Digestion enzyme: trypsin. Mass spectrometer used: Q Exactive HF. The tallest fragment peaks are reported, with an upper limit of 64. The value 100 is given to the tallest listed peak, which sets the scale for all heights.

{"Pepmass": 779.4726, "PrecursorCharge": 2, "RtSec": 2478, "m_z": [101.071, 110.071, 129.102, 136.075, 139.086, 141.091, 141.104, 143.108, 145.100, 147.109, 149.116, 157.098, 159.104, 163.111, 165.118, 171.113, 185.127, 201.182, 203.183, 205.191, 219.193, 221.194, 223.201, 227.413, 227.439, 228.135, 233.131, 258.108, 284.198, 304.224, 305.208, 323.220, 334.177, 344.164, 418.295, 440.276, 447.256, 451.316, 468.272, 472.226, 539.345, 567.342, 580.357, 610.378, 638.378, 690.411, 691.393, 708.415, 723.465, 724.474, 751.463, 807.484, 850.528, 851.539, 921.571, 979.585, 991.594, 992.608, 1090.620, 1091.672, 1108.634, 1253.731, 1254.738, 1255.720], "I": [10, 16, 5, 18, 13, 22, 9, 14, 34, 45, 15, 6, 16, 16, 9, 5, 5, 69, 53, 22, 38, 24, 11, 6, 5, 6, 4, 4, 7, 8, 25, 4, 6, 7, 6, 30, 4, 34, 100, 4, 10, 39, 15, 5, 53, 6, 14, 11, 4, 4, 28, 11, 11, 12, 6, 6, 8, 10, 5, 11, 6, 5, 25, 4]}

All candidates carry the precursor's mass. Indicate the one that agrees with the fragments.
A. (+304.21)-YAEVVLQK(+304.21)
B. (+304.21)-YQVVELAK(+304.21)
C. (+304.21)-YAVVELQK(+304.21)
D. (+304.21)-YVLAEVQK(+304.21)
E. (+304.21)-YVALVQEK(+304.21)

Select E ((+304.21)-YVALVQEK(+304.21)).

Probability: 0.95
Fragment matches: 468.272 = b1; 638.378 = b3; 567.342 = b2; 451.316 = y1; 440.276 = a1; 751.463 = b4; 305.208 = tag ion; 136.075 = imm. Y; 580.357 = y2; 691.393 = y3-NH3; 850.528 = b5; 807.484 = y4; 708.415 = y3; 539.345 = a2; 101.071 = imm. Q; 991.594 = y6; 284.198 = int. VAL; 690.411 = y3-H2O; 610.378 = a3; 723.465 = a4